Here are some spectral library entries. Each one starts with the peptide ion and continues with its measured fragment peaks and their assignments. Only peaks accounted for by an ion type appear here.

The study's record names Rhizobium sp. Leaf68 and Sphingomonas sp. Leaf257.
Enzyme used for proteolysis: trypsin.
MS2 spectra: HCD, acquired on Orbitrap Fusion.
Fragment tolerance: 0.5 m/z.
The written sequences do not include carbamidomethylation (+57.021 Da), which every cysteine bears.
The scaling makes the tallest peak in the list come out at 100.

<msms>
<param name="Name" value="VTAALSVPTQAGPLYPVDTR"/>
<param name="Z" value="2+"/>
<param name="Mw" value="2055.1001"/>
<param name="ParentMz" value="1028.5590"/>
<mzs>1017.5 960.5 750.4 732.4 708.0 624.3 588.4 587.3 543.3 525.3 490.1 456.2 343.1 315.1 276.1 272.1 254.1 244.2 201.1 175.0 136.1</mzs>
<intensities>20 21 13 13 19 32 20 100 23 39 19 17 43 15 60 20 18 18 14 13 12</intensities>
<assignment>"y9" "y8" "y6" "y6-H2O" "y13²⁺" "b7-H2O" "y5 M+1" "y5" "b6" "b6-H2O" "y4" "b5" "b4" "a4" "y2" "b3" "b3-H2O" "a3" "b2" "y1" "Imm-Y"</assignment>
</msms>
Certainty: almost certain, 99%

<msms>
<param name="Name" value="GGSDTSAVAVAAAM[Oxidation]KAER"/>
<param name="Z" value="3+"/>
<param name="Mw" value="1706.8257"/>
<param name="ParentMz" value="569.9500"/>
<mzs>864.5 863.5 792.5 722.3 721.3 696.5 646.1 602.5 517.5 503.1 481.8 432.4 400.1 175.1 157.1</mzs>
<intensities>20 29 24 31 100 42 58 30 45 19 30 21 23 39 19</intensities>
<assignment>"y8 M+1" "y8" "y7" "y6 M+1" "y6" "y14²⁺" "y13²⁺" "y12²⁺" "y10²⁺" "y4 or y15³⁺" "y9²⁺" "y8²⁺" "b5-H2O" "y1" "y1-H2O"</assignment>
</msms>
Certainty: almost certain, 99%

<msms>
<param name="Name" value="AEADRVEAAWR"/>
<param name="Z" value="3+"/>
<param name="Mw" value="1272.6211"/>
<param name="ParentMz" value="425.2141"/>
<mzs>870.5 842.5 732.3 731.4 713.4 642.3 633.3 632.3 601.9 592.9 543.3 537.4 504.2 503.3 501.7 444.4 432.2 361.2 343.2 201.1 175.1 173.1 159.0</mzs>
<intensities>2 3 3 11 10 3 4 10 27 15 4 100 3 13 8 35 5 4 6 14 17 37 10</intensities>
<assignment>"y7-NH3" "b8" "y6 M+1" "y6" "y6-H2O" "b6" "y5 M+1" "y5" "y10²⁺" "y10-H2O²⁺" "b5" "y9²⁺" "y4 M+1" "y4" "y8²⁺" "y7²⁺" "y3" "y2" "y2-H2O" "b2" "y1" "a2" "Imm-W"</assignment>
</msms>
Certainty: almost certain, 99%